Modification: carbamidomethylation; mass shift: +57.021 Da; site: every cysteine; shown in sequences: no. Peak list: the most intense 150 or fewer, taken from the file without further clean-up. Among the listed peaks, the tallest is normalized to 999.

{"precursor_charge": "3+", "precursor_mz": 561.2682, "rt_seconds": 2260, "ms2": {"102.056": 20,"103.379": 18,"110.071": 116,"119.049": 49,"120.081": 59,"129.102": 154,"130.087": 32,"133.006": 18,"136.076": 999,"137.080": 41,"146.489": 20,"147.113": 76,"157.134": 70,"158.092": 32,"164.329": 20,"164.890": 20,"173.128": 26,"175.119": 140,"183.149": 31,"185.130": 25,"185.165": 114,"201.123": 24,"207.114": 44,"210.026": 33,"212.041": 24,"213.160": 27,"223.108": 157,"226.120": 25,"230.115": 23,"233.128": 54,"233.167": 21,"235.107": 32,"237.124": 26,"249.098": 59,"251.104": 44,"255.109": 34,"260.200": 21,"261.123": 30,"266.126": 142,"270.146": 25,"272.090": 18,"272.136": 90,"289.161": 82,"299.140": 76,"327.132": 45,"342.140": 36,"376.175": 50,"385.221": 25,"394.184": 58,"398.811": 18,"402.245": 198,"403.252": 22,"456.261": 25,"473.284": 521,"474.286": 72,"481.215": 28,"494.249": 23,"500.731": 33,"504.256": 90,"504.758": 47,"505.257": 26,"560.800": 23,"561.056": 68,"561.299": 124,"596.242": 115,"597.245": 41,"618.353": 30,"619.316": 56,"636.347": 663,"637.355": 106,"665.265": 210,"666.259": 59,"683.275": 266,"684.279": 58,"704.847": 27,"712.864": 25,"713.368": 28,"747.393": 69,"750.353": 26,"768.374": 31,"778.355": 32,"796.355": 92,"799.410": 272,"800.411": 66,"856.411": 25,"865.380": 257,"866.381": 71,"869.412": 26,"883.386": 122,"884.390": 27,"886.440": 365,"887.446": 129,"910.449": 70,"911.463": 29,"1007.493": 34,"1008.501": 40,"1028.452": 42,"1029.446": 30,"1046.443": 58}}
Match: HQQSDSLSYYAINR
Estimated confidence: 99%
Also possible: none close
Mods: none
Chemical formula: C72H108N22O25
Calculated mass: 1680.7856 Da
Error: -1.7 ppm
Cleavages seen: 12 of 13
Fragment assignments: 110.071 = imm H, 136.076 = imm Y, 137.080 = imm Y 13C, 157.134 = internal AI-CO, 158.092 = y1-NH3, 173.128 = internal SL-CO, 175.119 = y1, 185.130 = internal AI, 201.123 = internal SL, 207.114 = internal YA-CO, 223.108 = internal SY-CO, 235.107 = internal YA, 249.098 = b2-NH3, 251.104 = internal SY, 266.126 = b2, 272.136 = y2-NH3, 289.161 = y2, 299.140 = internal YY-CO, 327.132 = internal YY, 342.140 = b6 2+, 376.175 = b3-H2O, 385.221 = y3-NH3, 394.184 = b3, 402.245 = y3, 403.252 = y3 13C, 456.261 = y4-NH3, 473.284 = y4, 474.286 = y4 13C, 481.215 = b4, 596.242 = b5, 597.245 = b5 13C, 619.316 = y5-NH3, 636.347 = y5, 637.355 = y5 13C, 665.265 = b6-H2O, 683.275 = b6, 684.279 = b6 13C, 778.355 = b7-H2O, 796.355 = b7, 799.410 = y6, 800.411 = y6 13C, 865.380 = b8-H2O, 866.381 = b8-H2O 13C, 869.412 = y7-NH3, 883.386 = b8, 884.390 = b8 13C, 886.440 = y7, 887.446 = y7 13C, 1028.452 = b9-H2O, 1029.446 = b9-H2O 13C, 1046.443 = b9

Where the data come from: Proteins were subjected to digestion with trypsin. Spectra from Q Exactive, fragmentation method HCD.